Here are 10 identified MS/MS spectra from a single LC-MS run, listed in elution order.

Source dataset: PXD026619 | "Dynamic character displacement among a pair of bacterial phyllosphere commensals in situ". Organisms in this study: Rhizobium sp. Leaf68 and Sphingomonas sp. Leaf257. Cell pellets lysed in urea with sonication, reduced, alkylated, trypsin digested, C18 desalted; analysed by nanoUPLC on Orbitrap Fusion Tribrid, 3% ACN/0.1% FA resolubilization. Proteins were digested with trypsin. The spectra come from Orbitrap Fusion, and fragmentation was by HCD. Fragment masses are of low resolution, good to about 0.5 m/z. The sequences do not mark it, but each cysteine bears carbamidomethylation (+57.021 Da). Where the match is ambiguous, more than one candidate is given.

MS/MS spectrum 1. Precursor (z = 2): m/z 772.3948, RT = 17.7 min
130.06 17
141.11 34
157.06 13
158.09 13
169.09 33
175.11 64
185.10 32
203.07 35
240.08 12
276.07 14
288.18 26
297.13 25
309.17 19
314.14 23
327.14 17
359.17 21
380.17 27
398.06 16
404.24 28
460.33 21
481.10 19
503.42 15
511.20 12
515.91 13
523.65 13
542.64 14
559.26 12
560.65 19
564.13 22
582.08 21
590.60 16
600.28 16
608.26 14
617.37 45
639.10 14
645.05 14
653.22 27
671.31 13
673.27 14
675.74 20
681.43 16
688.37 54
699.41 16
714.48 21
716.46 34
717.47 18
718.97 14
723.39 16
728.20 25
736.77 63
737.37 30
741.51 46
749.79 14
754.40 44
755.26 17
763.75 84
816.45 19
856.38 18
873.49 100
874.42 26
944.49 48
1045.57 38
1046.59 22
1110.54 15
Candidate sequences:
  APAGTTTAGQAGGVQTR 99%
Modifications: none; Monoisotopic mass: 1542.7750 Da; Mass error: +0.0 ppm; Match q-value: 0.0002
Ion assignments:
873.49  y9
763.75  prec-H2O^2+
175.11  y1
736.77  y16^2+
688.37  y7
944.49  y10
617.37  y6
1045.57  y11
141.11  a2
169.09  b2
404.24  y3
380.17  b5-H2O
874.42  y9 iso1
297.13  b4
1046.59  y11 iso1
816.45  y8
856.38  b10
398.06  b5
600.28  b7
503.42  y4
276.07  y2
671.31  b8
158.09  y1-NH3
157.06  y1-H2O
240.08  b3

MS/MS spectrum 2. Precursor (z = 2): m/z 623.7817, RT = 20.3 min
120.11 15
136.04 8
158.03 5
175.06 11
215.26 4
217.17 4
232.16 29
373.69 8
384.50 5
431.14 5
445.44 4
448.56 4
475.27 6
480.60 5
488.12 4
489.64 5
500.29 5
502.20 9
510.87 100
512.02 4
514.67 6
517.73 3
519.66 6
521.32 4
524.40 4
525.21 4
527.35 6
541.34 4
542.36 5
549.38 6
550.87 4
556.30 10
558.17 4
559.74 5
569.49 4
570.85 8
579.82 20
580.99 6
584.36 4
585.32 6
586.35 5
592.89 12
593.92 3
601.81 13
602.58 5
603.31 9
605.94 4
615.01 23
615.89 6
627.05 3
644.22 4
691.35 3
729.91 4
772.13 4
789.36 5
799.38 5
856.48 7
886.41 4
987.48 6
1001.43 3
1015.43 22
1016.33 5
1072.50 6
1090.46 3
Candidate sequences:
  [-17.0265]-QDFGGRQNEGR 99%
Modifications: cyclisation to pyroglutamate on the N-terminus; Monoisotopic mass: 1245.5487 Da; Mass error: +0.1 ppm; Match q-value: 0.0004
Ion assignments:
510.87  y9^2+
232.16  y2
615.01  prec-H2O^2+
1015.43  b9
120.11  F immonium
175.06  y1
603.31  y5
856.48  y8-NH3
475.27  y4
987.48  a9
585.32  y5-H2O
1072.50  b10
158.03  y1-NH3
1016.33  b9 iso1
799.38  y7-NH3
431.14  b4
644.22  b6
488.12  b5
886.41  b8

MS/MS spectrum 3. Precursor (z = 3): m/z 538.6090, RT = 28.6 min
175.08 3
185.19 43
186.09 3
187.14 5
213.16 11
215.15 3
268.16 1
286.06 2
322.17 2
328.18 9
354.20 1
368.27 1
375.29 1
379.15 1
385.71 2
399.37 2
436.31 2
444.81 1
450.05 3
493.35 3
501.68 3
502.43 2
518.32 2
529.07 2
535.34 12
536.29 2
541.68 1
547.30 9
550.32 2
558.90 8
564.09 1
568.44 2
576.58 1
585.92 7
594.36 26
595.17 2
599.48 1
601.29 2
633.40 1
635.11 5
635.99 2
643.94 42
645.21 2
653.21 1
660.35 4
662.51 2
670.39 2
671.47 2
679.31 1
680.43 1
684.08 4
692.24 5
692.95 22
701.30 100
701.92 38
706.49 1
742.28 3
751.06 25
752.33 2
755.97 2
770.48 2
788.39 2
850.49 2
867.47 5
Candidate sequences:
  LVDVANNTHDGRFR 99%
Modifications: none; Monoisotopic mass: 1612.8070 Da; Mass error: -1.1 ppm; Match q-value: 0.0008
Ion assignments:
701.30  y12^2+
185.19  a2
643.94  y11^2+
594.36  y10^2+ or b6-H2O
751.06  y13^2+
535.34  y4
213.16  b2
328.18  b3
558.90  y9^2+
175.08  y1
501.68  y8^2+
536.29  y4 iso1

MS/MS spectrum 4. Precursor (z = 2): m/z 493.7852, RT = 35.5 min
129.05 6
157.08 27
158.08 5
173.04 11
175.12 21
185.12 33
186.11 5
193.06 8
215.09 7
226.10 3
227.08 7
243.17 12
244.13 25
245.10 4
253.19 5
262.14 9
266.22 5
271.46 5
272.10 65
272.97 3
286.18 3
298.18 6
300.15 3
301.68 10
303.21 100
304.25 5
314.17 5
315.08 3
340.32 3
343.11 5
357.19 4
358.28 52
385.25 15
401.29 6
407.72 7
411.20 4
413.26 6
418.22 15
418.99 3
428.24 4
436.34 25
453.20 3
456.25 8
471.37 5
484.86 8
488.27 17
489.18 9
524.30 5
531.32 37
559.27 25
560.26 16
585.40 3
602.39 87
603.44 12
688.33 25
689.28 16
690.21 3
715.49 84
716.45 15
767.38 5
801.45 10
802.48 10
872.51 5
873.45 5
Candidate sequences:
  DGVLALDKR 99%
Modifications: none; Monoisotopic mass: 985.5556 Da; Mass error: +0.2 ppm; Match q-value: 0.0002
Ion assignments:
303.21  y2
602.39  y5
715.49  y6
272.10  b3
358.28  y6^2+
531.32  y4
157.08  y1-H2O
244.13  a3
436.34  y8^2+
175.12  y1
385.25  b4
418.22  y3
716.45  y6 iso1
603.44  y5 iso1
173.04  b2
301.68  y5^2+
456.25  b5
484.86  prec-H2O^2+
407.72  y7^2+
401.29  y3-NH3
266.22  y4^2+
428.24  a5
357.19  a4
286.18  y2-NH3
585.40  y5-NH3

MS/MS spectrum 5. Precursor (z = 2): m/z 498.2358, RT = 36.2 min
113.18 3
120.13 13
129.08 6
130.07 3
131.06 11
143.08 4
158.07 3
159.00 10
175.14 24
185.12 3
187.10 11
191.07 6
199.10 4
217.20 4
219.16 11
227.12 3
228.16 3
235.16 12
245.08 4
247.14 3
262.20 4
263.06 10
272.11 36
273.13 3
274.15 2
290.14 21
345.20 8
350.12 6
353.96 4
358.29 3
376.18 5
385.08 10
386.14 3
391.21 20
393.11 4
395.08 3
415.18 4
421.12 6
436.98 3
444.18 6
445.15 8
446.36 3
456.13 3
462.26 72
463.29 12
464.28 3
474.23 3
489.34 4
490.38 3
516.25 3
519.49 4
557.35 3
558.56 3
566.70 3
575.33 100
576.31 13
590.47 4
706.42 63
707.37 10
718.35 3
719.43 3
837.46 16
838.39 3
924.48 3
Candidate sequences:
  ASMMLATDR 99%
Modifications: none; Monoisotopic mass: 994.4576 Da; Mass error: -0.5 ppm; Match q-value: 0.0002
Ion assignments:
575.33  y5
462.26  y4
706.42  y6
272.11  b3-H2O
175.14  y1
290.14  b3 or y2
391.21  y3
837.46  y7
576.31  y5 iso1
463.29  y4 iso1
131.06  a2
707.37  y6 iso1
159.00  b2
444.18  y4-H2O
421.12  b4
262.20  a3
557.35  y5-H2O
158.07  y1-NH3
838.39  y7 iso1
516.25  b5-H2O
924.48  y8

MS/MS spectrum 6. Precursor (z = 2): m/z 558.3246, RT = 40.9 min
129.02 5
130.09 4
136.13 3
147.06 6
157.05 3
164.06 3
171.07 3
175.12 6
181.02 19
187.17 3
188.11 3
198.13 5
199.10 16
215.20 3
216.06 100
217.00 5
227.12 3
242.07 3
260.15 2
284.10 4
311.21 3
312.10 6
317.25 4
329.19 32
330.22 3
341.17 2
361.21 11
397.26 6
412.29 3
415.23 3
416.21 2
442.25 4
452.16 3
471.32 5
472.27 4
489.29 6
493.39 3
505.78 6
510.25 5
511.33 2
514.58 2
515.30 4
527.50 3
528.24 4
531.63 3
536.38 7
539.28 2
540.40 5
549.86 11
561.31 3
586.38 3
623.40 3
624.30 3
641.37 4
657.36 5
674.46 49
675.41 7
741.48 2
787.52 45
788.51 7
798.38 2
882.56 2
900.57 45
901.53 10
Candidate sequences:
  SQLINAQTIK 99%
Modifications: none; Monoisotopic mass: 1114.6346 Da; Mass error: +0.0 ppm; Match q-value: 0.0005
Ion assignments:
216.06  b2
674.46  y6
787.52  y7
900.57  y8
329.19  b3
199.10  b2-NH3
361.21  y3
901.53  y8 iso1
788.51  y7 iso1
675.41  y6 iso1
147.06  y1
312.10  b3-NH3
489.29  y4
657.36  y6-NH3
198.13  b2-H2O
471.32  y4-H2O
442.25  b4
188.11  a2
311.21  b3-H2O
539.28  b5-NH3
882.56  y8-H2O
260.15  y2

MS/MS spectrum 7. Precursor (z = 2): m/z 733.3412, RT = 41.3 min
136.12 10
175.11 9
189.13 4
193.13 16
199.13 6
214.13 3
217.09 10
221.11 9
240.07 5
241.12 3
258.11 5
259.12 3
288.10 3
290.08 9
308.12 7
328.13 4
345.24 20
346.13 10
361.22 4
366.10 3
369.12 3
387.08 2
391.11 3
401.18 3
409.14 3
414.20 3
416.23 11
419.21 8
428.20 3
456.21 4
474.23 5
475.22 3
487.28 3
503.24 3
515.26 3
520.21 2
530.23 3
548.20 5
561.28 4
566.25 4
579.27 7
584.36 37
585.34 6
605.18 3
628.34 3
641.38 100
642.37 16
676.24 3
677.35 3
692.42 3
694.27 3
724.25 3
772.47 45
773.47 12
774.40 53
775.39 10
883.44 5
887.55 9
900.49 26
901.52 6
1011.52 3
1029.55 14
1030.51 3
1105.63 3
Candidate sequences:
  GYSEEQMGPAAGIR 99%
Modifications: none; Monoisotopic mass: 1464.6667 Da; Mass error: +0.8 ppm; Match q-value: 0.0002
Ion assignments:
641.38  y7
772.47  y8
584.36  y6
900.49  y9
345.24  y3
193.13  a2
642.37  y7 iso1
1029.55  y10
773.47  y8 iso1
416.23  y4
136.12  Y immonium
175.11  y1
290.08  b3-H2O
221.11  b2
419.21  b4-H2O
308.12  b3
901.52  y9 iso1
585.34  y6 iso1
548.20  b5-H2O
883.44  y9-NH3
328.13  y3-NH3
566.25  b5
1030.51  y10 iso1
487.28  y5
677.35  b6-NH3
694.27  b6
409.14  a4
288.10  y2
676.24  b6-H2O
515.26  y10^2+
1011.52  y10-H2O

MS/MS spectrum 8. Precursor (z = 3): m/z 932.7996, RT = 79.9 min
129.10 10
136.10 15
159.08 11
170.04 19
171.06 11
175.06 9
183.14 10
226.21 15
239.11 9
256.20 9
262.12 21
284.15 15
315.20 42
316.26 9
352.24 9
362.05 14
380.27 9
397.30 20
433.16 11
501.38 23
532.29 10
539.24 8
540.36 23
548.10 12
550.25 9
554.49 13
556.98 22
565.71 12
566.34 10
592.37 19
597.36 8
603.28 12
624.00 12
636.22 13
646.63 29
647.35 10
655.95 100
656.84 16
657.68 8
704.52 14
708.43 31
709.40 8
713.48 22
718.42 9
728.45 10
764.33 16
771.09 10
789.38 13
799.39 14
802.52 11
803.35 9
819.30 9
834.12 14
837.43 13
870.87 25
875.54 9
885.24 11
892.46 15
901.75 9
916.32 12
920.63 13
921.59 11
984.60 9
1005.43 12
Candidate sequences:
  WPLTSTDDLTAGLDPTQM[+15.9949]EPAPKPAK 90%
Modifications: oxidation on M18; Monoisotopic mass: 2795.3688 Da; Mass error: +2.9 ppm; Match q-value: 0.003
Ion assignments:
655.95  y12^2+
315.20  y3
708.43  y7
540.36  y5
713.48  y13^2+
397.30  b3
284.15  b2
704.52  y13-H2O^2+ or y20^3+
834.12  y16^2+ or b16-H2O^2+
837.43  y8
916.32  b8
159.08  W immonium
129.10  y1-H2O
984.60  y9
256.20  a2
709.40  y7 iso1

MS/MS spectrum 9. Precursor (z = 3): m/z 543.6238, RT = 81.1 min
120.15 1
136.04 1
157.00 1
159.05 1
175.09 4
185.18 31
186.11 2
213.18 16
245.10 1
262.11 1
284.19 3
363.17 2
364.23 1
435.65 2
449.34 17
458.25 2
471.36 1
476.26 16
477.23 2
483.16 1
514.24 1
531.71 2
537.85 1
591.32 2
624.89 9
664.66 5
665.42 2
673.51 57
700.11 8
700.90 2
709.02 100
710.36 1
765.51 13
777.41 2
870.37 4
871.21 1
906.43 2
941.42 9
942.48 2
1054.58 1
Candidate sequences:
  VIAPWREWDLTSR 99%
Modifications: none; Monoisotopic mass: 1627.8471 Da; Mass error: +1.5 ppm; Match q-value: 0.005
Ion assignments:
709.02  y11^2+
673.51  y10^2+
185.18  a2
449.34  y10^3+
476.26  y4
213.18  b2
765.51  y12^2+
624.89  y9^2+ or b10-H2O^2+
175.09  y1
284.19  b3
477.23  y4 iso1
531.71  y8^2+
363.17  y3
777.41  y6
906.43  y7
159.05  W immonium

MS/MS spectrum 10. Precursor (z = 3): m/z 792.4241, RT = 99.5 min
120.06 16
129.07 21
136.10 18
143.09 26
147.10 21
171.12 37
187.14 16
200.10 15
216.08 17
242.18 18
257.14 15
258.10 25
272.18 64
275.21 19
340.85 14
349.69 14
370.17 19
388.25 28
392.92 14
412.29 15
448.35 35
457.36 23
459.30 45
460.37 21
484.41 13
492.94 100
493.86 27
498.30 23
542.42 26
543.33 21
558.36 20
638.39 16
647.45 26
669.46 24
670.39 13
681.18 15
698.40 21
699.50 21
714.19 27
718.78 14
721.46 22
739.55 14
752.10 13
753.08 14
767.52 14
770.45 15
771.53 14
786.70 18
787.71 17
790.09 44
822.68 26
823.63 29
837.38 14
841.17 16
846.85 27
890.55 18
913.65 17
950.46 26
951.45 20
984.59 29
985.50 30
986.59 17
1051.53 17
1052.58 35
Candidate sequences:
  VAAQQSLSQAVAGLTNDYVALQK 99%
Modifications: none; Monoisotopic mass: 2374.2492 Da; Mass error: +0.5 ppm; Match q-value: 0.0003
Ion assignments:
492.94  b10^2+
459.30  y4
171.12  b2
985.50  b20-H2O^2+
984.59  b10
388.25  y3
542.42  b11^2+
143.09  a2
950.46  y8
498.30  b5
721.46  y6
698.40  b7
147.10  y1
129.07  y1-H2O
558.36  y5
370.17  b4
275.21  y2
136.10  Y immonium
242.18  b3
1051.53  y9
770.45  b16^2+
257.14  y2-H2O